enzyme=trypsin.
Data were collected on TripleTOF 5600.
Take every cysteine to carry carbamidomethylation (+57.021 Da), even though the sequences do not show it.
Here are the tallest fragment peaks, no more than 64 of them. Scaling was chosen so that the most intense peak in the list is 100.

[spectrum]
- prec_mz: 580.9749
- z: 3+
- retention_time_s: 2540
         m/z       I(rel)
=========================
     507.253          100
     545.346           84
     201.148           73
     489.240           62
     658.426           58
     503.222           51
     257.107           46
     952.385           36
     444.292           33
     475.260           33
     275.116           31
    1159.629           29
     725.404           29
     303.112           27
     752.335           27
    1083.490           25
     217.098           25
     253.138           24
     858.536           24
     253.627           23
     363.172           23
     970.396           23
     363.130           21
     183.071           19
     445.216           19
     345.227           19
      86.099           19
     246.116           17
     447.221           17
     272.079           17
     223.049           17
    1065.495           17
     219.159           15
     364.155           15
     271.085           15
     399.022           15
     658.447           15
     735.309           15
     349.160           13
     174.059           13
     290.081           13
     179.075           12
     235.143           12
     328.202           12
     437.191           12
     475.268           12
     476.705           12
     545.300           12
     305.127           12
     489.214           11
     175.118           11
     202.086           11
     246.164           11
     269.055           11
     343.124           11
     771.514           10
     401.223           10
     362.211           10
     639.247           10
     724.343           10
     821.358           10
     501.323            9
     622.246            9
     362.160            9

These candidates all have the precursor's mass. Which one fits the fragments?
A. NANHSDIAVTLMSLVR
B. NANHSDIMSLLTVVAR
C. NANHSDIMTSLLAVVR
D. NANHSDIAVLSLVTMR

The answer is B.

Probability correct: 99%
Marked peaks: [(175.118, "y1"), (246.164, "y2"), (345.227, "y3"), (444.292, "y4"), (545.346, "y5"), (658.426, "y6"), (771.514, "y7"), (858.536, "y8"), (437.191, "b4"), (639.247, "b6"), (752.335, "b7"), (970.396, "b9"), (1083.490, "b10"), (328.202, "y3-NH3"), (735.309, "b7-NH3"), (952.385, "b9-H2O"), (476.705, "b9-H2O++"), (1065.495, "b10-H2O"), (724.343, "a7"), (86.099, "immonium L/I")]